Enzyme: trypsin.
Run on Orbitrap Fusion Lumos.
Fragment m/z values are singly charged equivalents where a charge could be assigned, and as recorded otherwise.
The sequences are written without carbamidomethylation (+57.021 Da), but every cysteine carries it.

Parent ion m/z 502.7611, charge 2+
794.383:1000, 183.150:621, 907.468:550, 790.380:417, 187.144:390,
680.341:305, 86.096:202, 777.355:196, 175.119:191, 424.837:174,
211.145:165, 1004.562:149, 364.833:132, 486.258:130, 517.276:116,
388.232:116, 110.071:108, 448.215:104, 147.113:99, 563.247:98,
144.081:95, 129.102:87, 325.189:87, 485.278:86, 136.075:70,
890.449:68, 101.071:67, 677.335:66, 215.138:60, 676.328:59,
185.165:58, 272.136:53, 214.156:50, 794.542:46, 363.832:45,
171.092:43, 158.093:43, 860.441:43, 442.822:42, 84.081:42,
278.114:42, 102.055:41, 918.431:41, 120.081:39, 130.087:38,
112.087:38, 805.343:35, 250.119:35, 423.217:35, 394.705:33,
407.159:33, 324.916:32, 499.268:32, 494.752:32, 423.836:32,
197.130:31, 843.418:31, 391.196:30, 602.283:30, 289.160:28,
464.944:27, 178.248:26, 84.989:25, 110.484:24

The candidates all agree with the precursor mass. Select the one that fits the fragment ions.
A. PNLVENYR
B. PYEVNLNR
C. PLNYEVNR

Choice C (PLNYEVNR).

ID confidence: 0.99
Marked peaks: [(86.096, "imm L/I"), (102.055, "imm E"), (112.087, "imm R-NH3"), (136.075, "imm Y"), (158.093, "y1-NH3"), (175.119, "y1"), (183.150, "a2"), (211.145, "b2"), (250.119, "int NY-CO"), (272.136, "y2-NH3"), (278.114, "int NY"), (289.160, "y2"), (325.189, "b3"), (388.232, "y3"), (391.196, "int LNY"), (407.159, "int NYE"), (499.268, "y4-H2O"), (517.276, "y4"), (680.341, "y5"), (777.355, "y6-NH3"), (794.383, "y6"), (890.449, "y7-NH3"), (907.468, "y7")]